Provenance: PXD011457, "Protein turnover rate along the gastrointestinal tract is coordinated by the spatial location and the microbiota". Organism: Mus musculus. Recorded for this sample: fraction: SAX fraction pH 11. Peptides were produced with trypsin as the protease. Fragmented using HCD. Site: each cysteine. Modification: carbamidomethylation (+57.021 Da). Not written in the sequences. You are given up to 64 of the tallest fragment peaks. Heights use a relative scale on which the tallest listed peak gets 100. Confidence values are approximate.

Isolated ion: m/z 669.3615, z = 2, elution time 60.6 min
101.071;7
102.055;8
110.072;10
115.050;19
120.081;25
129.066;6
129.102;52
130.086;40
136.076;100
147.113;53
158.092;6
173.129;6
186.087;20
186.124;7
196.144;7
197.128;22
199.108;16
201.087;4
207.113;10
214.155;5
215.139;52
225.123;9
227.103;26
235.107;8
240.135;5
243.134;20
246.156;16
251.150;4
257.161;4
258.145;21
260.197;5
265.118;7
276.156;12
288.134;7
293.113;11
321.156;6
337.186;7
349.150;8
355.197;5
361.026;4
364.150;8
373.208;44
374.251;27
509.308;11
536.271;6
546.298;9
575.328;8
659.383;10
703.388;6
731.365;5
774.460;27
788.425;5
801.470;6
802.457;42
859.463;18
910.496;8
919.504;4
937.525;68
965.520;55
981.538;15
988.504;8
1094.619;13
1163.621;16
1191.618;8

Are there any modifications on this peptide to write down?
The answer is no.

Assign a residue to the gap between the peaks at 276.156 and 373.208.
Measured gap 97.052 versus residue mass 97.053: a match to proline (P).

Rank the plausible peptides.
{"ASFLRAGVYPEK": "almost certain"}

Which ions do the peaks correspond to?
101.071 is internal-AG-CO, 102.055 is imm E, 120.081 is imm F, 129.066 is internal-AG, 129.102 is y1-H2O, 130.086 is y1-NH3, 136.076 is imm Y, 147.113 is y1, 199.108 is internal-PE-CO, 207.113 is internal-SF-CO, 227.103 is internal-PE, 235.107 is internal-SF, 258.145 is y2-H2O, 276.156 is y2, 288.134 is b3-H2O, 355.197 is y3-H2O, 373.208 is y3, 536.271 is y4, 575.328 is b5, 703.388 is b7, 774.460 is a8, 802.457 is b8, 919.504 is y8, 937.525 is a9, 965.520 is b9, 1163.621 is a11, 1191.618 is b11